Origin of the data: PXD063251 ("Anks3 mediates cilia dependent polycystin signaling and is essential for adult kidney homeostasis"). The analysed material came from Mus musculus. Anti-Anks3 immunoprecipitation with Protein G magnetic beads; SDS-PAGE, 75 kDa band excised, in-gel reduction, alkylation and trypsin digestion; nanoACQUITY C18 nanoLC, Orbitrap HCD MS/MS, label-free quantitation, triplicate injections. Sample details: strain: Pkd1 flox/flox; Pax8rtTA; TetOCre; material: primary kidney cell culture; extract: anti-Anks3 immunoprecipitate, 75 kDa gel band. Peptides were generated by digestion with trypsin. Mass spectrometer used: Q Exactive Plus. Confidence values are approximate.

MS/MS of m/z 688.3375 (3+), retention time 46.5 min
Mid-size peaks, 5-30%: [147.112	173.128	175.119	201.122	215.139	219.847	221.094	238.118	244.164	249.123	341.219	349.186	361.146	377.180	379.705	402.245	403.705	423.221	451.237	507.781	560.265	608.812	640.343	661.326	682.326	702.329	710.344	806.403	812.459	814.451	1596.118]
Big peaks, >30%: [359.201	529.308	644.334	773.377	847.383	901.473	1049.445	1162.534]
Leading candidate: RSQTSTADSDLKEDGIPSR
Est. probability: 99%
Also possible: none
Calculated monoisotopic mass: 2061.9927 Da
Matched intensity: 70%
Bonds covered: 9 of 18
Protein: MAP/microtubule affinity-regulating kinase 3 (Mark3, Q03141)
Organism: Mus musculus
What each peak is:
y(1)	175.119
y(3)	359.201
y(8)²⁺	451.237
y(9)²⁺	507.781
y(5)	529.308
y(11)²⁺	608.812
y(6)	644.334
b(6)	661.326
prec-H2O³⁺	682.326
b(13)²⁺	710.344
y(7)	773.377
b(8)	847.383
y(8)	901.473
b(10)	1049.445
b(11)	1162.534